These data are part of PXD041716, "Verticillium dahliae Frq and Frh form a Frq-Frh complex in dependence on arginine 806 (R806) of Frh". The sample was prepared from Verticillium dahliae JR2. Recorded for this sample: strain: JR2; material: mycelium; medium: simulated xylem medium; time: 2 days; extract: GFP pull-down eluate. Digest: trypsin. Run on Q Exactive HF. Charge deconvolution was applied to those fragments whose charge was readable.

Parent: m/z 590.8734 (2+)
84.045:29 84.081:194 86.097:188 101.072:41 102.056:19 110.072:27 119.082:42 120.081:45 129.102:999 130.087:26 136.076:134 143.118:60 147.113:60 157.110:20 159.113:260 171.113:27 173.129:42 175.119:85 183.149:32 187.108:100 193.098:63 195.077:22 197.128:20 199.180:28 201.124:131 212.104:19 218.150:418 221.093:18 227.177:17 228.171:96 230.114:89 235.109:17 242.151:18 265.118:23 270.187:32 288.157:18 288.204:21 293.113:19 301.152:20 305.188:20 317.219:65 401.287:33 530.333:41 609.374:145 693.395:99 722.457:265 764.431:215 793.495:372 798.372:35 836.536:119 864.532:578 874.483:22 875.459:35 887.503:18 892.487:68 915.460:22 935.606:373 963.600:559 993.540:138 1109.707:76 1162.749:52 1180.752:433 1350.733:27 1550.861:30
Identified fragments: 218.150 is y2 | 317.219 is y3 | 609.374 is b5 | 305.188 is b5(2+) | 722.457 is b6 | 793.495 is b7 | 864.532 is b8 | 963.600 is b9 | 201.124 is y2-17 | 836.536 is a8 | 935.606 is a9 | 242.151 is internal AAV | 84.045 is imm(E-18) | 84.081 is imm(K-17) | 86.097 is imm(L/I) | 102.056 is imm(E)
Top hit: RLPIEIAAVKA
Match confidence: confident
Observed mass: 1179.732 Da
Order not shown by the fragments: R1-E5, K10-A11